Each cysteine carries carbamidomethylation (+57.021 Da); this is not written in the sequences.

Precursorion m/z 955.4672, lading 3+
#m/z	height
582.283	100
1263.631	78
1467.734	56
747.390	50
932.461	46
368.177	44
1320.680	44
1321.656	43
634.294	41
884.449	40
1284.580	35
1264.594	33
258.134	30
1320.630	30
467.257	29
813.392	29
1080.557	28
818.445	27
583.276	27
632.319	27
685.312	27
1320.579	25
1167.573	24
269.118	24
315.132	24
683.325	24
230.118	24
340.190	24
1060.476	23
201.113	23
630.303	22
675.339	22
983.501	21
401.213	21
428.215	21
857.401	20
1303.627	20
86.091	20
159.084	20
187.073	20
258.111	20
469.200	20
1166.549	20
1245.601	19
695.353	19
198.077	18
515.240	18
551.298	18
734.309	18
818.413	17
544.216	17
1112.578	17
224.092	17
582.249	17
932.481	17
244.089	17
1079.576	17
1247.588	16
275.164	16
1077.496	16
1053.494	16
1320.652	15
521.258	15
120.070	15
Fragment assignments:
- y(6), 747.390
- y(7) +A, 818.445
- y(8) +N, 932.481
- y(9) +F, 1079.576
- y(11) +PS, 1263.631
- y(11)++, 632.319
- y(12) +G, 1320.652
- y(13) +F, 1467.734
- b(9), 857.401
- y(7)-NH3++, 401.213
- y(11)-H2O, 1245.601
- y(12)-NH3, 1303.627
- b(7)-H2O, 685.312
- b(11)-NH3, 1053.494
First choice: AWGLSSTPGNVVDIFGPSFNAINEMIK [0.90]
PTMs: none
Molecular formula: C130H198N32O39S
Calculated monoisotopic mass: 2863.4215 Da
Explained intensity: 24%
Bond coverage: 8 of 26
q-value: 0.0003

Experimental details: Experimental condition: organism: Helicobacter pylori. Protease: trypsin.